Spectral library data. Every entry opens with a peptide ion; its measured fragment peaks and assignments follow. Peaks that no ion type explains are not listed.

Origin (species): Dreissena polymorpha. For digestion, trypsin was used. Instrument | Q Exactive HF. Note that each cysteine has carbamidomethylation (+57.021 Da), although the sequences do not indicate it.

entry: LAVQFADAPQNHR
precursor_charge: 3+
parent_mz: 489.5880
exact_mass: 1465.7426
peak_list:
- [110.0716, 18, "Imm-H"]
- [120.0808, 100, "Imm-F"]
- [143.1174, 24, "internal AV-CO"]
- [157.1332, 56, "a2"]
- [158.0931, 17, "y1-NH3"]
- [171.1133, 16, "internal AV"]
- [175.1189, 74, "y1"]
- [185.1282, 52, "b2"]
- [187.0709, 13, "internal AD"]
- [228.1337, 29, "internal VQ"]
- [326.1700, 43, "y5++"]
- [334.1391, 15, "internal FAD"]
- [361.6881, 17, "y6++"]
- [419.2033, 13, "y7++"]
- [426.2177, 20, "y3"]
- [554.2791, 17, "y4"]
- [634.3065, 14, "y5-NH3"]
- [651.3319, 90, "y5"]
- [722.3687, 61, "y6"]
- [837.3951, 39, "y7"]
- [908.4404, 28, "y8"]
- [1055.5044, 23, "y9"]
How sure: near certain, 99%

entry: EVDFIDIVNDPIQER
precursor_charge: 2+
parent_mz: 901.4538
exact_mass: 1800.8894
peak_list:
- [175.1188, 29, "y1"]
- [201.1227, 39, "a2"]
- [211.1067, 10, "b2-H2O"]
- [229.1179, 25, "b2"]
- [235.1072, 17, "internal DF-CO"]
- [263.1029, 10, "internal DF"]
- [326.1333, 31, "b3-H2O"]
- [344.1460, 21, "b3"]
- [473.2039, 8, "b4-H2O"]
- [491.2117, 12, "b4"]
- [642.3560, 100, "y5"]
- [719.3303, 7, "b6"]
- [757.3787, 7, "y6"]
- [871.4274, 31, "y7"]
- [970.4907, 37, "y8"]
- [1083.5702, 21, "y9"]
- [1198.6040, 53, "y10"]
- [1311.6746, 21, "y11"]
How sure: near certain, 99%

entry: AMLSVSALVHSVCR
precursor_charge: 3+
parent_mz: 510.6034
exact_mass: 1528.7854
peak_list:
- [110.0717, 15, "Imm-H"]
- [159.1128, 42, "internal SV-CO"]
- [173.1290, 11, "internal LS-CO"]
- [175.0900, 100, "a2"]
- [175.1175, 23, "y1"]
- [187.1076, 21, "internal SV"]
- [201.1231, 33, "internal LS"]
- [203.0849, 61, "b2"]
- [256.1298, 13, "internal SVS-H2O"]
- [272.1603, 22, "internal SAL"]
- [274.1409, 5, "internal SVS"]
- [329.6579, 24, "y5++"]
- [345.1778, 5, "internal SVSA"]
- [379.1899, 11, "y6++"]
- [462.2504, 10, "y8-H2O++"]
- [471.2498, 6, "y8++"]
- [514.7726, 21, "y9++"]
- [521.2487, 51, "y4"]
- [564.3001, 12, "y10++"]
- [607.8194, 13, "y11++"]
- [658.3087, 97, "y5"]
- [664.3637, 10, "y12++"]
- [757.3774, 59, "y6"]
- [870.4634, 36, "y7"]
- [941.4991, 18, "y8"]
- [1028.5298, 54, "y9"]
How sure: near certain, 99%

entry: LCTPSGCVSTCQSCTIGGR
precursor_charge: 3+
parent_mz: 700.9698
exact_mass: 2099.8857
peak_list:
- [175.1192, 77, "y1"]
- [274.1223, 23, "b2"]
- [289.1617, 76, "y3"]
- [402.2442, 28, "y4"]
- [503.2923, 37, "y5"]
- [663.3262, 47, "y6"]
- [750.3569, 100, "y7"]
- [861.3930, 24, "y8-NH3"]
- [878.4221, 68, "y8"]
- [1038.4399, 49, "y9"]
- [1139.4935, 27, "y10"]
- [1226.5189, 44, "y11"]
How sure: near certain, 99%

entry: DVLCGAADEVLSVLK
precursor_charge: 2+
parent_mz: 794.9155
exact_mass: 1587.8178
peak_list:
- [129.1024, 43, "y1-H2O"]
- [133.0434, 15, "Imm-C(cam)"]
- [147.1129, 17, "y1"]
- [187.1075, 100, "a2"]
- [215.1023, 88, "b2"]
- [289.0973, 30, "internal CGA"]
- [328.1860, 33, "b3"]
- [446.2980, 18, "y4"]
- [559.3819, 15, "y5"]
- [973.5656, 16, "y9"]
- [1101.6168, 77, "y11"]
- [1261.6415, 34, "y12"]
How sure: near certain, 99%

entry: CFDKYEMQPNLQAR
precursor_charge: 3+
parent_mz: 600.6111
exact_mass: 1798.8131
peak_list:
- [133.0427, 9, "a1"]
- [136.0757, 24, "Imm-Y"]
- [175.1189, 26, "y1"]
- [212.1026, 12, "internal PN"]
- [226.1181, 7, "internal QP"]
- [246.1540, 8, "y2"]
- [280.1109, 25, "a2"]
- [293.1132, 6, "internal YE"]
- [308.1056, 7, "b2"]
- [325.1877, 6, "internal PNL"]
- [349.6994, 8, "y6++"]
- [357.1884, 5, "y3-NH3"]
- [374.2141, 9, "y3"]
- [423.1322, 10, "b3"]
- [487.2994, 14, "y4"]
- [584.3141, 6, "y5-NH3"]
- [681.3689, 8, "y6-NH3"]
- [696.2765, 6, "b5-H2O"]
- [698.3942, 100, "y6"]
- [714.2960, 5, "b5"]
- [809.4239, 12, "y7-NH3"]
- [826.4523, 5, "y7"]
- [843.3345, 20, "b6"]
How sure: near certain, 99%